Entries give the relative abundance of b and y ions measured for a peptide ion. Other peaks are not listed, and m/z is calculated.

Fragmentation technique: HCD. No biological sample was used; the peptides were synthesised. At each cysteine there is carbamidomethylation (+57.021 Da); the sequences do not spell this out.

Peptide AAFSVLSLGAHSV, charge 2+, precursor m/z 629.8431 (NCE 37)
picco 342.177: 100 (y3)
picco 670.352: 60 (y7)
picco 783.436: 59 (y8)
picco 470.236: 49 (y5)
picco 143.081: 29 (b2)
picco 583.320: 29 (y6)
picco 290.150: 23 (b3)
picco 413.214: 22 (y4)
picco 969.536: 19 (y10)
picco 377.182: 17 (b4)
picco 882.504: 15 (y9)
picco 205.118: 6 (y2)
picco 476.250: 4 (b5)
picco 1116.605: 3 (y11)
picco 846.472: 1 (b9)
picco 392.222: 1 (y8^2)
picco 589.334: 1 (b6)
picco 118.086: 1 (y1)

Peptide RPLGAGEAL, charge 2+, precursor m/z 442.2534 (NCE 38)
picco 681.368: 100 (b7)
picco 132.102: 86 (y1)
picco 552.325: 31 (b6)
picco 203.139: 27 (y2)
picco 752.405: 20 (b8)
picco 495.304: 16 (b5)
picco 424.267: 8 (b4)
picco 254.161: 5 (b2)

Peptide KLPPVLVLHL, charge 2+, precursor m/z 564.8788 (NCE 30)
picco 444.289: 100 (y8^2)
picco 887.571: 15 (y8)
picco 395.763: 7 (y7^2)
picco 242.186: 6 (b2)
picco 269.161: 5 (y2)
picco 790.519: 5 (y7)
picco 382.245: 2 (y3)
picco 499.331: 1 (b9^2)
picco 594.397: 1 (y5)
picco 860.597: 1 (b8)
picco 1000.655: 1 (y9)
picco 132.102: 1 (y1)
picco 481.313: 1 (y4)
picco 693.466: 1 (y6)
picco 339.239: 1 (b3)
picco 500.831: 1 (y9^2)
picco 747.513: 1 (b7)
picco 648.444: 1 (b6)
picco 347.237: 1 (y6^2)
picco 535.360: 1 (b5)
picco 374.260: 1 (b7^2)

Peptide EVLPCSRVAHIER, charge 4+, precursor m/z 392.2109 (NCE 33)
picco 564.291: 100 (y9^2)
picco 408.880: 99 (y10^3)
picco 612.817: 31 (y10^2)
picco 484.275: 29 (y8^2)
picco 175.119: 19 (y1)
picco 417.246: 17 (y3)
picco 376.529: 13 (y9^3)
picco 304.162: 9 (y2)
picco 554.305: 8 (y4)
picco 277.656: 7 (y4^2)
picco 625.342: 5 (y5)
picco 229.118: 3 (b2)
picco 724.410: 3 (y6)
picco 323.186: 2 (y8^3)
picco 440.759: 1 (y7^2)
picco 313.174: 1 (y5^2)
picco 209.126: 1 (y3^2)
picco 446.575: 1 (y11^3)
picco 362.709: 1 (y6^2)
picco 669.359: 1 (y11^2)
picco 294.175: 1 (y7^3)

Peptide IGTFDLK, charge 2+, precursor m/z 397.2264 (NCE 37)
picco 260.197: 100 (y2)
picco 147.113: 63 (y1)
picco 375.224: 30 (y3)
picco 680.361: 29 (y6)
picco 171.113: 17 (b2)
picco 522.292: 16 (y4)
picco 623.340: 7 (y5)
picco 534.256: 5 (b5)
picco 272.160: 4 (b3)

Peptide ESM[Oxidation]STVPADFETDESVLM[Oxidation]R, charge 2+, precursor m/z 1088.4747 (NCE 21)
picco 1525.684: 100 (y13)
picco 651.265: 30 (b6)
picco 435.238: 7 (y3)
picco 552.197: 7 (b5)
picco 763.346: 6 (y13^2)
picco 1624.752: 6 (y14)
picco 1357.594: 5 (y11)
picco 966.456: 5 (y8)
picco 1242.567: 4 (y10)
picco 1095.499: 4 (y9)
picco 621.339: 4 (y5)
picco 364.117: 3 (b3)
picco 175.119: 3 (y1)
picco 865.408: 3 (y7)
picco 322.154: 2 (y2)
picco 750.381: 2 (y6)
picco 980.437: 2 (y17^2)
picco 451.149: 2 (b4)
picco 812.880: 2 (y14^2)
picco 819.355: 2 (b8)
picco 934.382: 2 (b9)
picco 1428.631: 2 (y12)
picco 1210.493: 1 (b11)
picco 1081.451: 1 (b10)
picco 1725.800: 1 (y15)
picco 1812.832: 1 (y16)
picco 534.307: 1 (y4)
picco 1741.711: 1 (b16)
picco 748.318: 1 (b7)
picco 1555.610: 1 (b14)
picco 1426.568: 1 (b13)
picco 1642.642: 1 (b15)

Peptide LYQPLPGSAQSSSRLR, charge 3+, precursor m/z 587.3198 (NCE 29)
picco 678.373: 100 (y13^2)
picco 573.305: 25 (y11^2)
picco 742.402: 17 (y14^2)
picco 277.155: 6 (b2)
picco 405.213: 4 (b3)
picco 629.847: 4 (y12^2)
picco 823.934: 3 (y15^2)
picco 524.778: 2 (y10^2)
picco 1145.602: 1 (y11)
picco 175.119: 1 (y1)
picco 496.268: 1 (y9^2)

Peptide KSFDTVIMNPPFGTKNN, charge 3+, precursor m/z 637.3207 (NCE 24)
picco 437.725: 100 (y8^2)
picco 777.389: 34 (y7)
picco 1036.513: 29 (b9)
picco 791.430: 22 (b7)
picco 874.442: 18 (y8)
picco 133.061: 15 (y1)
picco 678.346: 14 (b6)
picco 922.470: 13 (b8)
picco 518.760: 7 (b9^2)
picco 533.268: 5 (y5)
picco 680.336: 5 (y6)
picco 567.287: 4 (b10^2)
picco 615.813: 3 (b11^2)
picco 560.266: 3 (y10^2)
picco 689.347: 3 (b12^2)
picco 389.198: 3 (y7^2)
picco 494.746: 3 (y9^2)
picco 396.219: 3 (b7^2)
picco 478.230: 2 (b4)
picco 461.739: 2 (b8^2)
picco 476.246: 2 (y4)

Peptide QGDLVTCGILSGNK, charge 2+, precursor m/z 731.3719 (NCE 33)
picco 949.477: 100 (y9)
picco 405.209: 64 (y4)
picco 301.114: 56 (b3)
picco 518.293: 46 (y5)
picco 848.429: 34 (y8)
picco 1048.546: 30 (y10)
picco 688.399: 29 (y7)
picco 414.198: 23 (b4)
picco 318.177: 21 (y3)
picco 147.113: 18 (y1)
picco 186.087: 14 (b2)
picco 261.156: 12 (y2)
picco 1161.630: 8 (y11)
picco 513.267: 8 (b5)
picco 631.377: 7 (y6)
picco 1333.678: 5 (y13)
picco 1276.657: 4 (y12)
picco 614.314: 4 (b6)
picco 581.318: 4 (y11^2)
picco 944.451: 2 (b9)
picco 424.718: 2 (y8^2)
picco 475.242: 2 (y9^2)

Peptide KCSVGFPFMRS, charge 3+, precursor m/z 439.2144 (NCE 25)
picco 319.160: 100 (y5^2)
picco 637.313: 54 (y5)
picco 532.255: 38 (b5)
picco 679.323: 33 (b6)
picco 540.260: 26 (y4)
picco 393.191: 13 (y3)
picco 106.050: 4 (y1)
picco 475.233: 2 (b4)
picco 388.692: 2 (b7^2)
picco 392.694: 1 (y6^2)
picco 266.631: 1 (b5^2)
picco 376.165: 1 (b3)
picco 289.133: 1 (b2)
picco 262.151: 1 (y2)
picco 340.165: 1 (b6^2)
picco 841.403: 1 (y7)

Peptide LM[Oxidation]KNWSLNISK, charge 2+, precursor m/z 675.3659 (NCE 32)
picco 234.145: 100 (y2)
picco 961.510: 100 (y8)
picco 1089.605: 89 (y9)
picco 661.388: 61 (y6)
picco 847.467: 61 (y7)
picco 545.306: 52 (y9^2)
picco 261.127: 50 (b2)
picco 147.113: 46 (y1)
picco 618.824: 36 (y10^2)
picco 461.272: 30 (y4)
picco 347.229: 24 (y3)
picco 574.356: 17 (y5)
picco 503.265: 16 (b4)
picco 1003.503: 16 (b8)
picco 689.344: 12 (b5)
picco 1116.587: 8 (b9)
picco 389.222: 7 (b3)
picco 502.255: 7 (b8^2)
picco 602.313: 5 (b10^2)
picco 889.460: 5 (b7)

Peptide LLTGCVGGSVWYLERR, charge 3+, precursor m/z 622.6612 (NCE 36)
picco 820.404: 100 (y14^2)
picco 769.880: 43 (y13^2)
picco 611.820: 38 (y10^2)
picco 661.354: 27 (y11^2)
picco 741.370: 19 (y12^2)
picco 175.119: 17 (y1)
picco 227.175: 16 (b2)
picco 876.946: 14 (y15^2)
picco 331.220: 11 (y2)
picco 583.309: 5 (y9^2)
picco 1222.633: 3 (y10)
picco 922.489: 3 (y6)
picco 461.748: 3 (y6^2)
picco 511.283: 2 (y7^2)
picco 166.114: 2 (y2^2)
picco 328.223: 2 (b3)
picco 736.410: 2 (y5)
picco 573.347: 1 (y4)
picco 1165.611: 1 (y9)
picco 554.799: 1 (y8^2)
picco 460.263: 1 (y3)

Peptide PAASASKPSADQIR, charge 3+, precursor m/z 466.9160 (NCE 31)
picco 786.410: 100 (y7)
picco 651.344: 58 (y13^2)
picco 615.826: 56 (y12^2)
picco 393.709: 50 (y7^2)
picco 169.097: 37 (b2)
picco 689.358: 24 (y6)
picco 580.307: 24 (y11^2)
picco 240.134: 14 (b3)
picco 416.262: 12 (y3)
picco 602.326: 11 (y5)
picco 457.756: 8 (y8^2)
picco 536.791: 8 (y10^2)
picco 327.166: 7 (b4)
picco 501.272: 6 (y9^2)
picco 175.119: 6 (y1)
picco 398.203: 5 (b5)
picco 613.330: 5 (b7)
picco 531.289: 5 (y4)
picco 1001.537: 4 (y9)
picco 485.235: 4 (b6)
picco 914.505: 4 (y8)
picco 288.203: 1 (y2)
picco 1072.575: 1 (y10)
picco 355.695: 1 (b8^2)
picco 399.211: 1 (b9^2)